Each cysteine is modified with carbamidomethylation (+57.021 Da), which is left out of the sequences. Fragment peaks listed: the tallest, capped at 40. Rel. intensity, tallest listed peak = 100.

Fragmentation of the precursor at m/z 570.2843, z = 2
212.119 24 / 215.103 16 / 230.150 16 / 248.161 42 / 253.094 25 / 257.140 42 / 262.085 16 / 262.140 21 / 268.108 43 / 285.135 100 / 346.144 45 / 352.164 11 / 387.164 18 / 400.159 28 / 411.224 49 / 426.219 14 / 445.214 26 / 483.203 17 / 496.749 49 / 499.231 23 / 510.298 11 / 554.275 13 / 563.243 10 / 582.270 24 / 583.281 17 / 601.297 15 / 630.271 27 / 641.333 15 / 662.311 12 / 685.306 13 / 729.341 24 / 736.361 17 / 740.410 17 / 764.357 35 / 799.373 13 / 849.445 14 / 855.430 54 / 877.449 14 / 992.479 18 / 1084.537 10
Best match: FHDVMVYTK [confident, 99%]
Modified residues: none
Molecular formula: C53H78N12O14S
Calculated mass: 1138.5481 Da
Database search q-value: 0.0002
Precursor neutral mass: 1138.554 Da
Order taken from the database: T8-K9
Marked peaks:
285.135 b2
855.430 y7
496.749 y8++
411.224 y3
346.144 int(DVM)
257.140 a2
248.161 y2
400.159 b3
630.271 b5
445.214 int(DVMV)
253.094 int(HD)
729.341 b6
499.231 b4
483.203 int(HDVM)
230.150 y2-H2O
215.103 int(DV)
641.333 y5
510.298 y4
352.164 int(HDV)
Another precursor seems to contribute: RDDLTYLDK (2+), giving y2 262.140, b3 387.164, b5 601.297, b6 764.357, b7 877.449

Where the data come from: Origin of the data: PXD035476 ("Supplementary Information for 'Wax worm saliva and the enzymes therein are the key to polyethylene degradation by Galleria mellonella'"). Biological source: Galleria mellonella. The sample: material: saliva; time: larva; medium: beeswax. Cleaved with trypsin. Instrument: Q Exactive HF.